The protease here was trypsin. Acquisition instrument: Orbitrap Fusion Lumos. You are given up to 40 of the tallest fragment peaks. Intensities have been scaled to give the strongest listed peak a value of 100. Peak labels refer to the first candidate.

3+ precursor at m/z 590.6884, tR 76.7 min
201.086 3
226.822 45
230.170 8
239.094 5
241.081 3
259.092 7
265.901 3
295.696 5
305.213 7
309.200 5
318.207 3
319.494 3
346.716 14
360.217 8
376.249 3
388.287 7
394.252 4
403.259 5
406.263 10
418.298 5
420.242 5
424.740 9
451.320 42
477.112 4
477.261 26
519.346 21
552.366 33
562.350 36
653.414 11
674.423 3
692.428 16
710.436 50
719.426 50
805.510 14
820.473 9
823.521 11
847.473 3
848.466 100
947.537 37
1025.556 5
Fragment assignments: AQ[Deamidated] internal 201.086, Q[Deamidated]E-H2O internal 241.081, Q[Deamidated]E internal 259.092, whole tag 305.213, y3-H2O++ 318.207, y4-H2O++ 346.716, y5-H2O++ 403.259, b1 406.263, y1 451.320, b2 519.346, y2 552.366, y3 653.414, y4-H2O 692.428, y4 710.436, b4 719.426, y5-H2O 805.510, a5 820.473, y5 823.521, b5 848.466, b6 947.537
Plausible peptides: {"[TMTpro]-TLAQ[Deamidated]EVLGTTK[TMTpro]": "near certain, 99%"}
Molecular formula: C66[13C]14H138N14[15N]4O25; Monoisotopic mass: 1769.0432 Da; Share of listed intensity explained: 70%; Bonds covered: 9 of 10; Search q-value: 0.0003; Observed mass: 1769.043 Da